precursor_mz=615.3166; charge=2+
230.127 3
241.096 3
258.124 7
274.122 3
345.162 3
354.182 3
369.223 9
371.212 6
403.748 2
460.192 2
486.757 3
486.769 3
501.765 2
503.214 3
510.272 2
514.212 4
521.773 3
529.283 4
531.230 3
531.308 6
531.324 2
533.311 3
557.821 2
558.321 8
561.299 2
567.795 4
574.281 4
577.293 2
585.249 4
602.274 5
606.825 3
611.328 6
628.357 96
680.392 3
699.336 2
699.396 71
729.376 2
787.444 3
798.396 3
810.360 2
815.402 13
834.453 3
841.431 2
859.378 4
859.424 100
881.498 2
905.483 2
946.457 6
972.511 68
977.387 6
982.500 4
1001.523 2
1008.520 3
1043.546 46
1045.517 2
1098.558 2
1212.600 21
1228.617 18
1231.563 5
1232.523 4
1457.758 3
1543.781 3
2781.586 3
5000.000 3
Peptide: WALC[Carbamidomethyl]APGWLR (tentative); WALC[Carbamidomethyl]APGWIR (tentative)
I/L variants: identical fragment masses.
Peak labels (first sequence):
230.127	a2
258.124	b2
274.122	int LC[Carbamidomethyl]
345.162	int ALC[Carbamidomethyl]
371.212	b3
486.757	y8++
531.230	b4
531.308	y4
574.281	a5
602.274	b5
611.328	y5-NH3
628.357	y5
699.336	b6
699.396	y6
859.424	y7
972.511	y8
1043.546	y9

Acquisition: Species sampled: Adineta vaga. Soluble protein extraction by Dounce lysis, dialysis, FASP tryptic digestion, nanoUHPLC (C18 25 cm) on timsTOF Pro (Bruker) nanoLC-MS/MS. The sample: material: whole animal soluble protein extract. Proteins were digested with trypsin. The measurements were made on timsTOF Pro.